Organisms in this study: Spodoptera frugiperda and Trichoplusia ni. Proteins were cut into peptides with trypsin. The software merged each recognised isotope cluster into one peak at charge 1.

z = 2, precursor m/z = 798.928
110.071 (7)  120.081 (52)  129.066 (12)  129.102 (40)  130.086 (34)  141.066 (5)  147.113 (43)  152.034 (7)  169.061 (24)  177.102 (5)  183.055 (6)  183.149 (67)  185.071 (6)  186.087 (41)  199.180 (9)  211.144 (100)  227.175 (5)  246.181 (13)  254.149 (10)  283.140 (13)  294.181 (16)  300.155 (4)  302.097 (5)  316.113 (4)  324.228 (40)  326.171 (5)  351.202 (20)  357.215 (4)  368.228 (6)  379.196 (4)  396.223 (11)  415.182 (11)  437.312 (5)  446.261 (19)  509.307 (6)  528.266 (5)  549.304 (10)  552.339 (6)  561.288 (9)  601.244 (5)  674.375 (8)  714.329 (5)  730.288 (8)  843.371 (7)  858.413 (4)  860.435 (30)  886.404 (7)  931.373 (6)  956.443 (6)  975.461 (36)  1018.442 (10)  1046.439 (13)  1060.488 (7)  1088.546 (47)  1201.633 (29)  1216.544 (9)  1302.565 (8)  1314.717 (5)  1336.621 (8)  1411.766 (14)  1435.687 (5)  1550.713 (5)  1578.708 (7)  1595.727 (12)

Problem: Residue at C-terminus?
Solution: Lysine [K].

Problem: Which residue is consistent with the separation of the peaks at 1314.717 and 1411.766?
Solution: A difference of 97.049 is observed; it matches proline (P), residue mass 97.053.

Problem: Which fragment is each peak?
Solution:
  129.102 y1-H2O
  130.086 y1-NH3
  147.113 y1
  169.061 b2-NH3
  186.087 b2
  246.181 y2
  283.140 b3
  300.155 internal GEL
  302.097 internal DGE
  316.113 internal DAE
  324.228 internal PLI
  357.215 y3-H2O
  368.228 a4
  379.196 b4-NH3
  396.223 b4
  415.182 internal IDGE
  437.312 internal PLII
  446.261 y4
  509.307 b5
  552.339 internal PLIID
  561.288 y5
  674.375 y6
  860.435 y8
  975.461 y9
  1088.546 y10
  1201.633 y11
  1314.717 y12
  1411.766 y13

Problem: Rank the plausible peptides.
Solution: GQPLIIDGELDAEVK, probability 99%